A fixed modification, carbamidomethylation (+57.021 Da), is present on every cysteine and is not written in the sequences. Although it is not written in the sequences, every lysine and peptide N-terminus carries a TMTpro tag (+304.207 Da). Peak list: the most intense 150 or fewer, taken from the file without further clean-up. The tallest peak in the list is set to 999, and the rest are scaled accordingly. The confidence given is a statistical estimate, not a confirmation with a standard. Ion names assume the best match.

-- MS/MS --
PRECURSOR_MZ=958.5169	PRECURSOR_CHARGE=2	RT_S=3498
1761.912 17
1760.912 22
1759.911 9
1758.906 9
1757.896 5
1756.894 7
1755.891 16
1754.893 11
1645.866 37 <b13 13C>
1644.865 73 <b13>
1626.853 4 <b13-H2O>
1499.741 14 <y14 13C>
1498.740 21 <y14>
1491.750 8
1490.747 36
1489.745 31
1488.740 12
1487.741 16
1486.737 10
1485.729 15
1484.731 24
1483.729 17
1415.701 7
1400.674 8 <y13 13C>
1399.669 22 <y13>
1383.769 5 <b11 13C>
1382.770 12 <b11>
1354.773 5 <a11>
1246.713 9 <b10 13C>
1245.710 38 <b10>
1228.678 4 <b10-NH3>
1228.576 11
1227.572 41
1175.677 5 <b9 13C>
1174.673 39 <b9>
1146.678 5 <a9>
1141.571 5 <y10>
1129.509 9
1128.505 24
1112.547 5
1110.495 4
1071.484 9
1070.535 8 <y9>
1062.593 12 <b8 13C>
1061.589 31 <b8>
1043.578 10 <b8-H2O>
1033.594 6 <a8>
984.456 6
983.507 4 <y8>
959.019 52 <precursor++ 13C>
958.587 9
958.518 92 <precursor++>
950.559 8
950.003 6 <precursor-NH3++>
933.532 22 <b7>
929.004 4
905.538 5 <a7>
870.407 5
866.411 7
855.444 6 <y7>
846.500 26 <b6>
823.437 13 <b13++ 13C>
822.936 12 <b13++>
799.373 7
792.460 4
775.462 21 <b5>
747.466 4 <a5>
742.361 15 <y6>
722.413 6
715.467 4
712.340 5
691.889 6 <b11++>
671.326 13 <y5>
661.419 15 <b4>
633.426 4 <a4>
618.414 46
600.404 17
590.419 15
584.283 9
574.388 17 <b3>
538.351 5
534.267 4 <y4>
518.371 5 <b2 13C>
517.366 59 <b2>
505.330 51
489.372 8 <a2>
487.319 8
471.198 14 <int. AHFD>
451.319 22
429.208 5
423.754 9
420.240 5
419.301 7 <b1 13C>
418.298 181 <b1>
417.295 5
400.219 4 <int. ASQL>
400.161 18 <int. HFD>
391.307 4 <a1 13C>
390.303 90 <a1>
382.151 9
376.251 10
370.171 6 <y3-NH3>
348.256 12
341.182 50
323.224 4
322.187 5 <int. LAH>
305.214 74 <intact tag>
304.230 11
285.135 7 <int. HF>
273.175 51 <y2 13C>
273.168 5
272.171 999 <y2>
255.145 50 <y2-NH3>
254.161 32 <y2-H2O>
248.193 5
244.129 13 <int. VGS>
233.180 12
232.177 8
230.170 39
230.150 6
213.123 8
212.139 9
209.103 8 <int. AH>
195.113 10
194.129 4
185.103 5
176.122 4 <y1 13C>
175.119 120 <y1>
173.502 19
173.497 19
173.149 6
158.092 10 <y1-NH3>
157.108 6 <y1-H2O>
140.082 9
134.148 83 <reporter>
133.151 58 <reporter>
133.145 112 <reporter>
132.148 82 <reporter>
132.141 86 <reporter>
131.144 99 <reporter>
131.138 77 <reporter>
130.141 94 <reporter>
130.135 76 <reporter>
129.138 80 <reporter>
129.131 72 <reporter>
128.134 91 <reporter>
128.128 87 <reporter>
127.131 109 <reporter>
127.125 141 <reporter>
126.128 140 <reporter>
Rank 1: IVGSNASQLAHFDPR
Match confidence: 99%
Modifications: only the fixed ones | Formula: C78[13C]7H135N23[15N]2O25 | Calculated monoisotopic mass: 1915.0236 Da | Share of listed intensity explained: 82% | Backbone bonds with an ion: 13 of 14 | Protein: Glycerol-3-phosphate dehydrogenase [NAD(+)], cytoplasmic (Gpd1, O35077) | Protein's organism: Rattus norvegicus | Precursor neutral mass: 1915.019 Da | Order not shown by the fragments: F12-D13

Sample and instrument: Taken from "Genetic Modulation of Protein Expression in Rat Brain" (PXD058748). The sample was taken from Rattus norvegicus. Recorded for this sample: material: whole brain. Proteins were digested with trypsin. These are HCD spectra acquired on Orbitrap Fusion.